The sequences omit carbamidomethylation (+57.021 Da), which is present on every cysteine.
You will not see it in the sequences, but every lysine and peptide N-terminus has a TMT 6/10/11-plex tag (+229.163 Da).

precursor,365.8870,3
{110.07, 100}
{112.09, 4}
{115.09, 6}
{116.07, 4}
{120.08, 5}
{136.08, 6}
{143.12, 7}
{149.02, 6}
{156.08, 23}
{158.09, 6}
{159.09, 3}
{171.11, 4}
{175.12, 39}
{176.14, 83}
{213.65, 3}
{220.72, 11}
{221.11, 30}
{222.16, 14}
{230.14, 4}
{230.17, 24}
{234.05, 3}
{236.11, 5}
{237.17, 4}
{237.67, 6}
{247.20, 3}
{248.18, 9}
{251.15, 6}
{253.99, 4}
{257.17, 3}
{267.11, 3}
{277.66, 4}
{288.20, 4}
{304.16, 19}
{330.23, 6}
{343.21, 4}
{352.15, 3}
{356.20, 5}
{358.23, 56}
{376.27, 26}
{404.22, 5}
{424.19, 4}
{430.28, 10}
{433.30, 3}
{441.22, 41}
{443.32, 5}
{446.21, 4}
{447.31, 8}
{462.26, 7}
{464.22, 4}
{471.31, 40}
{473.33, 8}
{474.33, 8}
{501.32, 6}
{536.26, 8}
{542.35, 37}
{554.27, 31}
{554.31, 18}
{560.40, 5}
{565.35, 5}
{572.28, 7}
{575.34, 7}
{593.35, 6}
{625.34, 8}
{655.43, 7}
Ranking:
1. QIALHER: 99%
Elemental formula: C45[13C]4H83N14[15N]O13
Precursor mass error: -0.7 ppm
Matched intensity: 54%
Cleavages seen: 6 of 6
Precursor neutral mass: 1094.639 Da
Annotation:
110.07  immonium H
358.23  b(1)
441.22  y(3)
471.31  b(2)
175.12  y(1)
542.35  b(3)
221.11  y(3) 2+
230.17  cleaved tag
304.16  y(2)
554.31  y(4)
625.34  y(5)
655.43  b(4)
251.15  internal LH
330.23  a(1)
158.09  y(1)-NH3
443.32  a(2)
277.66  y(4) 2+
424.19  y(3)-NH3
112.09  immonium R-NH3
267.11  internal HE

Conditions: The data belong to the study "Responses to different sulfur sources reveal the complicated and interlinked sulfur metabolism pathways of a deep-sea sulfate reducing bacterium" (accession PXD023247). Species: Oceanidesulfovibrio marinus. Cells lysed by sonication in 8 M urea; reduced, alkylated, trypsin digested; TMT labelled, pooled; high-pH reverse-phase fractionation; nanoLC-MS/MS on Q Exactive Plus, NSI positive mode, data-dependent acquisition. Sample conditions: run type: fraction series; strain: CS1; material: cells. The sample was digested using trypsin. Acquired on Q Exactive Plus with HCD.